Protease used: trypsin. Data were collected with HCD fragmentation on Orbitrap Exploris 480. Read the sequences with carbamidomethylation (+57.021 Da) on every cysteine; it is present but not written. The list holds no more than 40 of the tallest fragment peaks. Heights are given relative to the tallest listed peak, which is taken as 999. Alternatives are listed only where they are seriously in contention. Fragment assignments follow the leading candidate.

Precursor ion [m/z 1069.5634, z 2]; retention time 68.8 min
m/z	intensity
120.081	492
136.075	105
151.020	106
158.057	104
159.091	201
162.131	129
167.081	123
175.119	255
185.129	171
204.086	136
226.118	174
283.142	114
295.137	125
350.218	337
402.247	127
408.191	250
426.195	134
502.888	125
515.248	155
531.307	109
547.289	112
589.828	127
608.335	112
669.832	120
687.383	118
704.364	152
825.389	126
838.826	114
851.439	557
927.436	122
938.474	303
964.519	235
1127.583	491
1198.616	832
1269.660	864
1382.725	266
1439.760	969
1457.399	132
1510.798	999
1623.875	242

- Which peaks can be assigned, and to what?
    120.081 Imm-F
  136.075 Imm-Y
  175.119 y1+
  185.129 b2+
  402.247 y3+
  515.248 b5+
  704.364 y6+
  851.439 y7+
  964.519 y8+
  1127.583 y9+
  1198.616 y10+
  1269.660 y11+
  1382.725 y12+
  1439.760 y13+
  1510.798 y14+
  1623.875 y15+

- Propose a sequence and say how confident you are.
  IANDTIAGLAAYIFTNSVQR, probability 99%